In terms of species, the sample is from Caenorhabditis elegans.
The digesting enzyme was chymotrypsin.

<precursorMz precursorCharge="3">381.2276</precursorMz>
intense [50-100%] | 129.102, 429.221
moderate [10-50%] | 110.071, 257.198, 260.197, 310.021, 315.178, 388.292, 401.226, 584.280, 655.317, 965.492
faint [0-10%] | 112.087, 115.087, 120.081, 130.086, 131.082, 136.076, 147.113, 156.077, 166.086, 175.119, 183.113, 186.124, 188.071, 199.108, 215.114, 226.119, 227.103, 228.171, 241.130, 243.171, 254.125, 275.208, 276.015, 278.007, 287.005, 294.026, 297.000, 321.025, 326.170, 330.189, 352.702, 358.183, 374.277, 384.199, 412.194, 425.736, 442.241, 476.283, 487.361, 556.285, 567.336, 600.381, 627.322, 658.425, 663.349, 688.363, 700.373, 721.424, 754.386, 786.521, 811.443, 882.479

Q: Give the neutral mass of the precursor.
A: Computed: 1140.661 Da. Method: (m/z − 1.00728) × 3.

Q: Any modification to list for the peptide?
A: No, none.

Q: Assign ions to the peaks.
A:
immonium R-NH3: 112.087
a2: 131.082
b4 2+: 215.114
y2-NH3: 243.171
y2: 260.197
b3: 315.178
internal PEV: 326.170
internal SRN: 358.183
y3: 388.292
a4: 401.226
b4-NH3: 412.194
b4: 429.221
y4: 487.361
a6: 627.322
b6: 655.317
b7: 754.386
b8: 882.479

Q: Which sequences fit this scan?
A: ASRNPEVKKL
Reliability: 99%

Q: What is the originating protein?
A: Small-subunit processome (CELE_F27C1.6, P91280), residues 269 to 278.

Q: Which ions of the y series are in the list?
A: y2, y3 and y4.

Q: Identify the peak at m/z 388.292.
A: Peak m/z 388.292 -> y3: the last 3 residues (KKL), charge 1+.